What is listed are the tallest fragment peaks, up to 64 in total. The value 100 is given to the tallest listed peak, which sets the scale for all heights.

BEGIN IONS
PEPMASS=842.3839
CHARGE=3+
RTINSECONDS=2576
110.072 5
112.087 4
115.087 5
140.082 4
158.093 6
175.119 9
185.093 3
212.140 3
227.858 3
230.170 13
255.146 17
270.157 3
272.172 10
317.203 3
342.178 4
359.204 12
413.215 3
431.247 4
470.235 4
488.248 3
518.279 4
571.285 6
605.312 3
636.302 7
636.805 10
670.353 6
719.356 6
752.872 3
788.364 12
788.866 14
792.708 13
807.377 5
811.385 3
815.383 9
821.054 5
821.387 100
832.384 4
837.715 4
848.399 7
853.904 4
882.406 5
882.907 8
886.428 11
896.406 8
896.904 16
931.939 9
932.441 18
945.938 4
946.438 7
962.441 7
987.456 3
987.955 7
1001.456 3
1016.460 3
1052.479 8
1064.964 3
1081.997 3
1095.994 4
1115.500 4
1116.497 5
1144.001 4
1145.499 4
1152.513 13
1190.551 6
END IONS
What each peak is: 175.119 is y1, 272.172 is y2, 359.204 is y3, 488.248 is y4, 317.203 is b1, 431.247 is b2, 518.279 is b3, 605.312 is b4, 719.356 is b5, 848.399 is b6, 962.441 is b7, 1190.551 is b9, 788.364 is b12 2+, 896.406 is b14 2+, 945.938 is b15 2+, 158.093 is y1-NH3, 255.146 is y2-NH3, 342.178 is y3-NH3, 470.235 is y4-H2O, 571.285 is y5-CH4SO, 670.353 is y6-CH4SO, 886.428 is y8-CH4SO, 1001.456 is y9-CH4SO, 1115.500 is y10-CH4SO, 821.054 is prec-CH4SO 3+, 112.087 is imm R-NH3, 230.170 is tag ion, 788.866 is b12 2+ 13C, 896.904 is b14 2+ 13C, 946.438 is b15 2+ 13C, 1116.497 is y10-CH4SO 13C
Assignment: [TMT6plex]-SNSSNENLDRNDSEVM[Oxidation]ESPR (confidence 99%)
Modifications: a TMT 6/10/11-plex tag on the N-terminus and oxidation on M16; Calculated mass: 2524.1299 Da; Precursor mass error: -0.0 ppm; Matched intensity: 44%; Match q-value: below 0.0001; From protein: Rho GTPase-activating protein 92B (RhoGAP92B, Q9VDS5); Measured neutral mass: 2524.130 Da

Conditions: The sample is from Drosophila melanogaster. Sample conditions: extract: iPOND streptavidin pull-down of EdU-labelled nascent chromatin; multiplexed conditions: EdU pulse and thymidine chase replicates. Digestion of the proteins employed trypsin. For these spectra the fragmentation method was HCD.